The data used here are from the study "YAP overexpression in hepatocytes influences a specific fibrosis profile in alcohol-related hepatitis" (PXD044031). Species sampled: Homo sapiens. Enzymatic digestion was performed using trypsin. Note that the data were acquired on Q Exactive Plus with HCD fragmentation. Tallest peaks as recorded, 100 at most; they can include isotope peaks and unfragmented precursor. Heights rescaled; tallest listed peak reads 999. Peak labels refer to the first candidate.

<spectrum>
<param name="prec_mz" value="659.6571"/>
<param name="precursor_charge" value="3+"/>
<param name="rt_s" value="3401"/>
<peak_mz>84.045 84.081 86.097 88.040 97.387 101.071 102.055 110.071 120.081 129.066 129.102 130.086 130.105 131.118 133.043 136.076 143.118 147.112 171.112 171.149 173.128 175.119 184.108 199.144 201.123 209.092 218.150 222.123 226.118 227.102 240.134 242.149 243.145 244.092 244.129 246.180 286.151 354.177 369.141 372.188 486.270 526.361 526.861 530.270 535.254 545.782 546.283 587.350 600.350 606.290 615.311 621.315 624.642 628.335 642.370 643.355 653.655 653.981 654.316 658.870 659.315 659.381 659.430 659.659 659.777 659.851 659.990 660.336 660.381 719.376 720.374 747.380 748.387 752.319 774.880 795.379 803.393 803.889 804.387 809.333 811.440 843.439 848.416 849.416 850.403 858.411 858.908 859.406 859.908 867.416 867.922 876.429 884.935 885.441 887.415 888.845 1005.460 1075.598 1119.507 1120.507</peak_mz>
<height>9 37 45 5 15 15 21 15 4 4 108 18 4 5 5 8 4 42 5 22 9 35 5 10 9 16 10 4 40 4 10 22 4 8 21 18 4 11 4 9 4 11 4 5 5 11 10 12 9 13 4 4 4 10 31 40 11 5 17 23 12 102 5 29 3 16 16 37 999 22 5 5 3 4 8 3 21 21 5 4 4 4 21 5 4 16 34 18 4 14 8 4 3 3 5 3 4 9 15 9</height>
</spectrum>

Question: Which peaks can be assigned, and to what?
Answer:
  84.045 imm. E-H2O
  84.081 imm. K-NH3
  86.097 imm. L/I
  88.040 a1
  101.071 imm. Q
  102.055 imm. E
  129.102 y1-H2O
  130.086 y1-NH3
  130.105 y1-H2O iso1
  133.043 imm. C(cam)
  147.112 y1
  226.118 b2-H2O
  227.102 b2-NH3
  244.129 b2
  246.180 y2
  354.177 b3-H2O
  372.188 b3
  535.254 y4
  545.782 y9^2
  546.283 y9^2 iso1
  606.290 y5
  621.315 y16^3
  653.655 prec-H2O^3
  653.981 prec-NH3^3
  659.659 prec^3
  659.990 prec^3 iso1
  719.376 y6
  720.374 y6 iso1
  774.880 y13^2
  803.393 y14^2
  803.889 y14^2 iso1
  804.387 y14^2 iso2
  848.416 y7
  849.416 y7 iso1
  858.411 y15-H2O^2
  858.908 y15-NH3^2
  859.406 y15-NH3^2 iso1
  859.908 y15-NH3^2 iso2
  867.416 y15^2
  867.922 y15^2 iso1
  887.415 b8

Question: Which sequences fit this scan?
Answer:
#1 N(+0.98)KQGLETDNKELAC(+57.02)EVK | 0.99